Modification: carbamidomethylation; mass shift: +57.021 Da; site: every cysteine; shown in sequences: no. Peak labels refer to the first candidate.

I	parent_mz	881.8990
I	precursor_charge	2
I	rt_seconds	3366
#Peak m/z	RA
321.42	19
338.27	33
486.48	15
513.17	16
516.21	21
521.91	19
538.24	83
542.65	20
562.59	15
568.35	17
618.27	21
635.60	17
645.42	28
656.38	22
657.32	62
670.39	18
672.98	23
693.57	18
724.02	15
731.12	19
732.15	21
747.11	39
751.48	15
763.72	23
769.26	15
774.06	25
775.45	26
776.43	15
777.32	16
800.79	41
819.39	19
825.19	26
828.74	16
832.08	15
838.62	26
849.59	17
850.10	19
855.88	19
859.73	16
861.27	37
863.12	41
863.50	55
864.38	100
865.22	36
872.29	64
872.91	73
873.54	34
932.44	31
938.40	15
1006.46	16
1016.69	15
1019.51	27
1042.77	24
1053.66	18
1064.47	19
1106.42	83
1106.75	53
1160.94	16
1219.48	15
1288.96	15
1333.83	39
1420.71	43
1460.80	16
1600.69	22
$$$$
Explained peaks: 516.21 -> y4 or a5, 645.42 -> y5, 657.32 -> b6, 825.19 -> y15++, 861.27 -> y7, 872.91 -> precursor-H2O++, 932.44 -> y8, 1019.51 -> y9, 1106.42 -> y10, 1219.48 -> y11, 1333.83 -> y12, 1420.71 -> y13, 1460.80 -> b14
Leading candidate: NPMSNISSASEENVQR
Match confidence: 99%
Other possibilities: none close
Calculated monoisotopic mass: 1761.7952 Da
Precursor error: -6.6 ppm
Share of listed intensity explained: 28%
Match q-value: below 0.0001
Order taken from the database: P2-M3, S10-E11, E12-V14, Q15-R16

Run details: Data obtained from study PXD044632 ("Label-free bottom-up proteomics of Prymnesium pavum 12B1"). organism=Prymnesium parvum. Recorded for this sample: strain: 12B1; material: lyophilized cell pellet; extract: tryptic peptides (urea/SDS lysate). The proteins had been digested by trypsin. Mass spectrometer Orbitrap Fusion, fragmentation CID. Low-resolution MS/MS; allow 0.5 m/z on fragment masses.